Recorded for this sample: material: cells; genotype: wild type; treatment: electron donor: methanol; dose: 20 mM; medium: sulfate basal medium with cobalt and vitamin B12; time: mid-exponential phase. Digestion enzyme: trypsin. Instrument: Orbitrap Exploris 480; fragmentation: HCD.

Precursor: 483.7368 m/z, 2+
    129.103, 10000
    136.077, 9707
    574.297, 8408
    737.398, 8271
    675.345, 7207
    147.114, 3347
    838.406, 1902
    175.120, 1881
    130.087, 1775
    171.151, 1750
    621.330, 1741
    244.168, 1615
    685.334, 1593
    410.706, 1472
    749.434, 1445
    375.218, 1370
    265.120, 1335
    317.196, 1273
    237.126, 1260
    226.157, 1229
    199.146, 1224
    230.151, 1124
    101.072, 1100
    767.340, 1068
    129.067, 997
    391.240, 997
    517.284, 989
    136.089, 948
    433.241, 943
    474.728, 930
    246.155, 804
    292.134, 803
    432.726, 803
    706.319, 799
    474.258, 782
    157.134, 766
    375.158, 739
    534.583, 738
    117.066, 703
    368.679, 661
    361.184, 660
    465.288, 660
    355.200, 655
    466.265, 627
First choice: GAYTGAEAAR
Confidence: firm, 99%
Modifications: none | Elemental formula: C40H63N13O15 | Calculated mass: 965.4567 Da | Explained intensity: 45% | Bonds covered: 7 of 9 | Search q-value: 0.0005 | Observed mass: 965.459 Da
Fragment annotation: 101.072 a2 | 129.067 b2 | 136.077 imm. Y | 175.120 y1 | 237.126 YT-CO internal | 246.155 y2 | 265.120 YT internal | 292.134 b3 | 317.196 y3 | 410.706 y8-H2O++ | 474.728 precursor-H2O++ | 517.284 y5 | 574.297 y6 | 675.345 y7 | 838.406 y8